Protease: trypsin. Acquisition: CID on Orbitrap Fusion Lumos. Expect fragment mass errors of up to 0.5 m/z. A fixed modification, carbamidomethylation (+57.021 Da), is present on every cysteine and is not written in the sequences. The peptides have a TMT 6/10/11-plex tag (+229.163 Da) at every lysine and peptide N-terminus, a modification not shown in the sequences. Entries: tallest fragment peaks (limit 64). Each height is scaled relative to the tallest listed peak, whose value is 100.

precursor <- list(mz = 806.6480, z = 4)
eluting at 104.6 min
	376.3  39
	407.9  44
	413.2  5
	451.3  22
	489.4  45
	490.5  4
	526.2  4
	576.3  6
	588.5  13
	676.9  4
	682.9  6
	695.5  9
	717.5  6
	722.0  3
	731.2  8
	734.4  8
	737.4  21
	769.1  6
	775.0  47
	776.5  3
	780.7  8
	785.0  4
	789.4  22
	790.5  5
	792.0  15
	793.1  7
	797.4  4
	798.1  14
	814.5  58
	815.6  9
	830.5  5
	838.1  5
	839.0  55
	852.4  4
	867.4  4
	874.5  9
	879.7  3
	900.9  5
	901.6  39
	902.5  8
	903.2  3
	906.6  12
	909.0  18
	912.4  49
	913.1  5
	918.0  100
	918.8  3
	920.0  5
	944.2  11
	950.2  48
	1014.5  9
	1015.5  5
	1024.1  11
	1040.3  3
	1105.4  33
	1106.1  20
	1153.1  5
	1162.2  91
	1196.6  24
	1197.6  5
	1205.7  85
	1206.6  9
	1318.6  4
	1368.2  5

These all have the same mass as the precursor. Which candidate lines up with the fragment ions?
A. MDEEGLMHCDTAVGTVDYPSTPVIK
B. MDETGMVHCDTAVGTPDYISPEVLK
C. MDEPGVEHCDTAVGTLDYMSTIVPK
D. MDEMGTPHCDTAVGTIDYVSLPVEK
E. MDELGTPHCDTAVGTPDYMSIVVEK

B

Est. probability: 0.99
Labelled peaks: 376.3 y(1); 407.9 y(5)++; 451.3 y(6)++; 489.4 y(2); 490.5 y(2) M+1; 588.5 y(3); 695.5 y(10)++; 717.5 y(4); 789.4 b(12)++; 814.5 y(5); 815.6 y(5) M+1; 839.0 b(13)++; 867.4 b(14)++; 901.6 y(6); 902.5 y(6) M+1; 909.0 b(15)-H2O++; 918.0 b(15)++; 1014.5 y(7); 1015.5 y(7) M+1; 1024.1 b(17)++; 1105.4 b(18)++; 1153.1 b(19)-H2O++; 1162.2 b(19)++; 1196.6 b(20)-H2O++; 1205.7 b(20)++; 1318.6 b(22)++; 1368.2 b(23)++